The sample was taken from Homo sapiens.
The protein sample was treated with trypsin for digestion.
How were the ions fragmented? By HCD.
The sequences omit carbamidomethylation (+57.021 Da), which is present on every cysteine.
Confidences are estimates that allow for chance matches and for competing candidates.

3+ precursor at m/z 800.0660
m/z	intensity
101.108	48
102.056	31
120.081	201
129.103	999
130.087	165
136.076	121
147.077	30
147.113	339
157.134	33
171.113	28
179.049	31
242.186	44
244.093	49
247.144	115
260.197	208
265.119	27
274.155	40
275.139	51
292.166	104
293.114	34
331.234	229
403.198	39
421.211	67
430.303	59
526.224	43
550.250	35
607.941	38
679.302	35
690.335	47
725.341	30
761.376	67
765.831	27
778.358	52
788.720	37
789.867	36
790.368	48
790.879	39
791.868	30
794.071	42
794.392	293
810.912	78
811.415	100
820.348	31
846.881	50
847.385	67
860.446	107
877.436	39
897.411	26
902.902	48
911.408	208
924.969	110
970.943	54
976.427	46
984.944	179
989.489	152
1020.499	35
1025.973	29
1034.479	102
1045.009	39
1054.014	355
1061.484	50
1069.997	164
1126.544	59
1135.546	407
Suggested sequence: KYEEEVVCRANAENEFVALK
Match probability: 99%
Modified residues: only the fixed ones; Theoretical neutral mass: 2397.1635 Da; Explained intensity: 92%; Protein match: Keratin, type II cuticular Hb4 (KRT84, Q9NSB2); Position in protein: 252-271; Taxon: Homo sapiens; Residues whose order the peaks leave open: C8-A12
Explained peaks:
  147.113 y1
  260.197 y2
  331.234 y3
  430.303 y4
  761.376 y13^2+
  810.912 y14^2+
  860.446 y15^2+
  924.969 y16^2+
  989.489 y17^2+
  1054.014 y18^2+
  1135.546 y19^2+
  292.166 b2
  421.211 b3
  550.250 b4
  679.302 b5
  778.358 b6
  877.436 b7
  725.341 b12^2+
  789.867 b13^2+
  846.881 b14^2+
  911.408 b15^2+
  984.944 b16^2+
  1034.479 b17^2+
  1069.997 b18^2+
  1126.544 b19^2+
  129.103 y1-H2O
  130.087 y1-NH3
  242.186 y2-H2O
  1045.009 y18-H2O^2+
  274.155 b2-H2O
  275.139 b2-NH3
  403.198 b3-H2O
  902.902 b15-NH3^2+
  976.427 b16-NH3^2+
  1025.973 b17-NH3^2+
  1061.484 b18-NH3^2+
  101.108 a1
  794.392 precursor-NH3^3+
  171.113 internal VA
  244.093 internal EN
  247.144 internal FV
  265.119 internal YE-CO
  293.114 internal YE
  102.056 immonium E
  120.081 immonium F
  136.076 immonium Y
  790.368 b13^2+ iso1
  811.415 y14^2+ iso1
  847.385 b14^2+ iso1